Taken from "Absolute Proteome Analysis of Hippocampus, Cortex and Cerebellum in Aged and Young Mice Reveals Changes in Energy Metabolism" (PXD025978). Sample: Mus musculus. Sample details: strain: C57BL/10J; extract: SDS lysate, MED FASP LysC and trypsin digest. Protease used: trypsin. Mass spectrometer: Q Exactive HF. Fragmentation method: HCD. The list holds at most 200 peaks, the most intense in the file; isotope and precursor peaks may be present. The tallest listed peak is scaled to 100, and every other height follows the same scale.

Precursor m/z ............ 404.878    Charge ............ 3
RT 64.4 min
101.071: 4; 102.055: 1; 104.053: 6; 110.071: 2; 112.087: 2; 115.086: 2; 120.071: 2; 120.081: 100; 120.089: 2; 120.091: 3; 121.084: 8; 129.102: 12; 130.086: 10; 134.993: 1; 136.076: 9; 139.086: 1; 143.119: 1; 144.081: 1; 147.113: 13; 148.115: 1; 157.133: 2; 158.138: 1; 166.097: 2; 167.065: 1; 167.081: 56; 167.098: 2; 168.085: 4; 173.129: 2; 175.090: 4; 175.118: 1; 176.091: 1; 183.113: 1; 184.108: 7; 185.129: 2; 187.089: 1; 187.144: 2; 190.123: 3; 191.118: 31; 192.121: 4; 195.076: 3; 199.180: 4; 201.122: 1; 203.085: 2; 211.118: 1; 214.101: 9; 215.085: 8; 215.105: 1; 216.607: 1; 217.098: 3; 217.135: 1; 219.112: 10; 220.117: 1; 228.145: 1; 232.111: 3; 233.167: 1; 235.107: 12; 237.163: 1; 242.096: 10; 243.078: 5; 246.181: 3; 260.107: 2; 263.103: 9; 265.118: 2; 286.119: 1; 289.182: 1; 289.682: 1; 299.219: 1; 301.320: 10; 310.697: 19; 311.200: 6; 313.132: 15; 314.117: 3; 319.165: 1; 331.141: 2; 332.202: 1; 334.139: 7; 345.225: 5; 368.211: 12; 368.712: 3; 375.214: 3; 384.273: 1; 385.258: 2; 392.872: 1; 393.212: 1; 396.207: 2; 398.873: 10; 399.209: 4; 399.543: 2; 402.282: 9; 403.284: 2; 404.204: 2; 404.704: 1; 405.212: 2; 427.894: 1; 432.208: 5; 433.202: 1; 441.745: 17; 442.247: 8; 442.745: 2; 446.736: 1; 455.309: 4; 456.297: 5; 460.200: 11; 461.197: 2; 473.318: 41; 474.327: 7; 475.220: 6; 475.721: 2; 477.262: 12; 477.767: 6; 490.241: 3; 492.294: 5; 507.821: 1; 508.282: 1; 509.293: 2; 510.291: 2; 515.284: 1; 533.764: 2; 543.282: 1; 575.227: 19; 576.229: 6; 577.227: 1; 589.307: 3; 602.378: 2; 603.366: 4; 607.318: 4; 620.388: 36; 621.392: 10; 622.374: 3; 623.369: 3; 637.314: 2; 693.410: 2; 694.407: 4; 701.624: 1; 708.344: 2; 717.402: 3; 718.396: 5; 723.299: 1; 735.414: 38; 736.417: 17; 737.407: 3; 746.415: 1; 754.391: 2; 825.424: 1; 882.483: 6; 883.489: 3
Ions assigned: a1 = 101.071 | immonium M = 104.053 | immonium R-NH3 = 112.087 | immonium F = 120.081 | immonium F+i = 121.084 | y1-H2O = 129.102 | y1-NH3 = 130.086 | y1 = 147.113 | y1+i = 148.115 | internal MA-CO = 175.090 | internal MA-CO+i = 176.091 | internal AF-CO = 191.118 | internal AF-CO+i = 192.121 | internal MA = 203.085 | internal AF = 219.112 | internal AF+i = 220.117 | internal AR = 228.145 | a2 = 232.111 | internal FD-CO = 235.107 | y4²⁺ = 237.163 | b2-H2O = 242.096 | b2-NH3 = 243.078 | y2 = 246.181 | b2 = 260.107 | internal FD = 263.103 | y5²⁺ = 310.697 | y5²⁺+i = 311.200 | b3-H2O = 313.132 | b3-NH3 = 314.117 | b3 = 331.141 | internal AFD = 334.139 | y6²⁺ = 368.211 | y6²⁺+i = 368.712 | internal FAR = 375.214 | y3-H2O = 384.273 | y3-NH3 = 385.258 | parent-H2O³⁺ = 398.873 | parent-H2O³⁺+i = 399.209 | parent-H2O³⁺+2i = 399.543 | y3 = 402.282 | y3+i = 403.284 | y7²⁺ = 441.745 | y7²⁺+i = 442.247 | y7²⁺+2i = 442.745 | y4-H2O = 455.309 | y4-NH3 = 456.297 | b4-H2O = 460.200 | y4 = 473.318 | b8-H2O²⁺ = 475.220 | b8-H2O²⁺+i = 475.721 | y8²⁺ = 477.262 | y8²⁺+i = 477.767 | internal DFAR = 490.241 | b9²⁺ = 533.764 | b5-H2O = 575.227 | b5-H2O+i = 576.229 | y5-NH3 = 603.366 | y5 = 620.388 | y5+i = 621.392 | y6-H2O = 717.402 | y6 = 735.414 | y6+i = 736.417 | y7 = 882.483 | y7+i = 883.489
Best match: QMAFDFARVK
Est. probability: 0.99
Mods: none
Molecular formula: C55H85N15O14S
Intensity explained: 71%
Bond coverage: 8 of 9
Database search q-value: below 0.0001
From protein: Clathrin coat assembly protein AP180 (Snap91, Q61548)
Protein positions: 140-149
Measured neutral mass: 1211.612 Da